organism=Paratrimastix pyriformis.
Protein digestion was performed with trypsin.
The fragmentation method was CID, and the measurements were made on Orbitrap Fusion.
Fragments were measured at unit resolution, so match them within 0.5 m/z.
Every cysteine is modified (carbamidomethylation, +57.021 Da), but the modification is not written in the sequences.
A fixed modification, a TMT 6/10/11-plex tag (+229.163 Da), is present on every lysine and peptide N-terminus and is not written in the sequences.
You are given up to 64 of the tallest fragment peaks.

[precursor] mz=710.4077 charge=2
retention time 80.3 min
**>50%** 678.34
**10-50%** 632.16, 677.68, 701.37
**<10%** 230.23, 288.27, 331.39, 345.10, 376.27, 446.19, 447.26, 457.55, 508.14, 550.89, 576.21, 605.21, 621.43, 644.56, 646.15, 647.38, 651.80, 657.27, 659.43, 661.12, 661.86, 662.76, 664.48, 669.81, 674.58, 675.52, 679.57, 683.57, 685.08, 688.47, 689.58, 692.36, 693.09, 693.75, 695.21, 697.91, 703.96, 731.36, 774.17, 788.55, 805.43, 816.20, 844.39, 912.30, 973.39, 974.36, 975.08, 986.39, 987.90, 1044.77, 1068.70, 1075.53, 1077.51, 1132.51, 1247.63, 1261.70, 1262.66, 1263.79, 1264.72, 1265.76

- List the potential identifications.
  TDADVLEAK (0.99)

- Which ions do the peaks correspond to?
  376.27: y1
446.19: b2
447.26: y2
576.21: y3
632.16: b4
701.37: prec-H2O 2+
731.36: b5
788.55: y5
844.39: b6
973.39: b7

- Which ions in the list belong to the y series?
  y1, y2, y3 and y5.